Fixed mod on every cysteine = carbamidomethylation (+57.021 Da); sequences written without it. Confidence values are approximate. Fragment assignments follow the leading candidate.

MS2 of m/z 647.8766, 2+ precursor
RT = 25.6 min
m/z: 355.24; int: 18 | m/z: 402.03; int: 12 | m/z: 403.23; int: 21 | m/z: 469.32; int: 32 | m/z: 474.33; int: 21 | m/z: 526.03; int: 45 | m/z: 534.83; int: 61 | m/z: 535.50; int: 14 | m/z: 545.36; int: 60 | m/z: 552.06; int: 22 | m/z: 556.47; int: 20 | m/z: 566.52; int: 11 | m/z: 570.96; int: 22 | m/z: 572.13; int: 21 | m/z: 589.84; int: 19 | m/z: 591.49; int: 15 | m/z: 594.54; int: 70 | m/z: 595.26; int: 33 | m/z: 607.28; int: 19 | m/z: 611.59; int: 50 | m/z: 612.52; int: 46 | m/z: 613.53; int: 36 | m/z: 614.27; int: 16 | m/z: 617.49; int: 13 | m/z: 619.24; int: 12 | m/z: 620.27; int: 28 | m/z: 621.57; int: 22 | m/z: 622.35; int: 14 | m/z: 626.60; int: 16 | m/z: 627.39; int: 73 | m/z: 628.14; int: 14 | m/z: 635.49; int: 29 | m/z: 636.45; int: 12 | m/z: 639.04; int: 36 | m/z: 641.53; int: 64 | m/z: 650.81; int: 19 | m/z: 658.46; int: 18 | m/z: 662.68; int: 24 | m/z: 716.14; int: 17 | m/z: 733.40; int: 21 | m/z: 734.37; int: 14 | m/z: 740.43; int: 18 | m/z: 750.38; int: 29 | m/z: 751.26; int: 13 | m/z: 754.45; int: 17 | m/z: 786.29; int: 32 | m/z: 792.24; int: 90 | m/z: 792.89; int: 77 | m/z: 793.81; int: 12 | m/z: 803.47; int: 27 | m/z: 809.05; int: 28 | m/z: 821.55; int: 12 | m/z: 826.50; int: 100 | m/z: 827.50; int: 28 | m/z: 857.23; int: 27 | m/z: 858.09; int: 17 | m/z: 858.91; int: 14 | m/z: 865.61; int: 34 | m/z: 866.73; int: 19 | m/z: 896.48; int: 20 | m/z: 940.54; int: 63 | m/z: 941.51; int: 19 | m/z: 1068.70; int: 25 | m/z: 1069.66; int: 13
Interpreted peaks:
403.23	y3
474.33	y4
545.36	y5
658.46	y6
826.50	y8
940.54	y9
1068.70	y10
534.83	y10++
591.49	y11++
355.24	b3
469.32	b4
750.38	b7
821.55	b8
733.40	b7-NH3
803.47	b8-H2O
639.04	p-H2O++
751.26	b7 iso1
827.50	y8 iso1
941.51	y9 iso1
1069.66	y10 iso1
Assignment: ILQNPAIAAEVR
Confidence in the match: 0.99
Chemical formula: C57H99N17O17
Precursor error: -1.4 ppm
Explained intensity: 34%
Bond coverage: 8 of 11
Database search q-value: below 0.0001
Taxon: Eubacterium limosum
Neutral mass: 1293.739 Da
Order not fixed by the main ion series: P5-A6, E10-R12

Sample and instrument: Organism of origin: Eubacterium limosum. Sample details: strain: ATCC 8486; material: cells; medium: defined medium with 50 mM proline betaine; treatment: growth substrate proline betaine. Enzymatic digestion was performed using trypsin. Instrument of acquisition: Orbitrap Fusion. MS2 resolution: low (0.5 m/z tolerance).